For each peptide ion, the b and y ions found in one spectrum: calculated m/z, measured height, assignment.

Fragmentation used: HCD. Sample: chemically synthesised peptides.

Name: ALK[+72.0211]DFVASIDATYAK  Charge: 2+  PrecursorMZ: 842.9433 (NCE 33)
pico 147.11 intens. 91 "y1"
pico 185.13 intens. 138 "b2"
pico 218.15 intens. 145 "y2"
pico 381.21 intens. 253 "y3"
pico 385.24 intens. 427 "b3"
pico 482.26 intens. 287 "y4"
pico 500.27 intens. 181 "b4"
pico 553.30 intens. 319 "y5"
pico 602.32 intens. 126 "b11(2+)"
pico 647.34 intens. 83 "b5"
pico 668.33 intens. 266 "y6"
pico 746.41 intens. 40 "b6"
pico 750.88 intens. 7 "y13(2+)"
pico 781.41 intens. 134 "y7"
pico 817.45 intens. 9 "b7"
pico 868.44 intens. 516 "y8"
pico 939.48 intens. 999 "y9"
pico 1038.55 intens. 500 "y10"
pico 1185.61 intens. 313 "y11"
pico 1300.64 intens. 539 "y12"
pico 1500.76 intens. 98 "y13"

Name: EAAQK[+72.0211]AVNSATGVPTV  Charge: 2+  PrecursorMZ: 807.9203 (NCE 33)
pico 118.09 intens. 5 "y1"
pico 201.09 intens. 21 "b2"
pico 219.13 intens. 264 "y2"
pico 272.12 intens. 17 "b3"
pico 316.19 intens. 999 "y3"
pico 400.18 intens. 28 "b4"
pico 415.26 intens. 7 "y4"
pico 486.24 intens. 14 "b9(2+)"
pico 600.30 intens. 73 "b5"
pico 671.34 intens. 103 "b6"
pico 770.40 intens. 93 "b7"
pico 884.45 intens. 35 "b8"
pico 971.48 intens. 39 "b9"
pico 1042.52 intens. 15 "b10"
pico 1143.56 intens. 6 "b11"
pico 1200.59 intens. 21 "b12"
pico 1299.65 intens. 12 "b13"

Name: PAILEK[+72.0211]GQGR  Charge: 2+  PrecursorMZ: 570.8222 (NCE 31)
pico 169.10 intens. 999 "b2"
pico 175.12 intens. 334 "y1"
pico 232.14 intens. 72 "y2"
pico 282.18 intens. 425 "b3"
pico 373.69 intens. 13 "y6(2+)"
pico 395.27 intens. 30 "b4"
pico 417.22 intens. 205 "y4"
pico 430.24 intens. 4 "y7(2+)"
pico 486.78 intens. 18 "y8(2+)"
pico 524.31 intens. 33 "b5"
pico 617.34 intens. 301 "y5"
pico 724.42 intens. 9 "b6"
pico 746.38 intens. 369 "y6"
pico 859.46 intens. 523 "y7"
pico 966.53 intens. 10 "b9"
pico 972.55 intens. 283 "y8"
pico 1043.58 intens. 139 "y9"

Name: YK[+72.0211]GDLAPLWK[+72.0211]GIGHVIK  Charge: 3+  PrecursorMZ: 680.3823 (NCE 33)
pico 147.11 intens. 343 "y1"
pico 260.20 intens. 174 "y2"
pico 359.27 intens. 81 "y3"
pico 364.19 intens. 225 "b2"
pico 409.21 intens. 54 "b7(2+)"
pico 462.29 intens. 130 "y8(2+)"
pico 496.32 intens. 126 "y4"
pico 536.24 intens. 86 "b4"
pico 553.35 intens. 287 "y5"
pico 555.33 intens. 123 "y9(2+)"
pico 649.32 intens. 99 "b5"
pico 660.40 intens. 334 "y11(2+)"
pico 666.43 intens. 77 "y6"
pico 695.91 intens. 75 "y12(2+)"
pico 720.36 intens. 615 "b6"
pico 723.45 intens. 999 "y7"
pico 923.57 intens. 568 "y8"
pico 930.49 intens. 165 "b8"
pico 1109.65 intens. 443 "y9"
pico 1116.57 intens. 111 "b9"
pico 1222.73 intens. 96 "y10"
pico 1319.78 intens. 484 "y11"